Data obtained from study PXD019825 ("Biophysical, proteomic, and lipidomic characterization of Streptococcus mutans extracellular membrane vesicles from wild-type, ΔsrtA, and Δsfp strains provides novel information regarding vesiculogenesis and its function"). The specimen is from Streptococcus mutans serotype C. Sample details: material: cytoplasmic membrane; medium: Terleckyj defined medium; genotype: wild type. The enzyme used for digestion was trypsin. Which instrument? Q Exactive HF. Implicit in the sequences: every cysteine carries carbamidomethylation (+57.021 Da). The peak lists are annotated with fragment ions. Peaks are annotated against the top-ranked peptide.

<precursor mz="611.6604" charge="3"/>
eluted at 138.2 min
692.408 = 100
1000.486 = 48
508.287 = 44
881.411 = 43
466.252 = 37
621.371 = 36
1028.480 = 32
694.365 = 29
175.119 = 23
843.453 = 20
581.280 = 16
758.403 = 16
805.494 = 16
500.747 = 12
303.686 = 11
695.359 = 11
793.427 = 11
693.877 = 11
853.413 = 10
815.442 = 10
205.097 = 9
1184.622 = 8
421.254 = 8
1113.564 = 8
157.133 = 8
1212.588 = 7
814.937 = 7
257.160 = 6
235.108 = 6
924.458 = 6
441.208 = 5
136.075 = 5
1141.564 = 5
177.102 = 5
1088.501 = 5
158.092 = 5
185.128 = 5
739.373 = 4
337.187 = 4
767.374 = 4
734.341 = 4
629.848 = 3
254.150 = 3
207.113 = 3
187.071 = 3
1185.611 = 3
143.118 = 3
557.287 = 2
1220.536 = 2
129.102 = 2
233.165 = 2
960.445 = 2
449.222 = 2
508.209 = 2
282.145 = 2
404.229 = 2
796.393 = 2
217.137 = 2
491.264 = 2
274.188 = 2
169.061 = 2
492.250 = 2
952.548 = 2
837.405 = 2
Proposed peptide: none found
Neutral mass: 1831.959 Da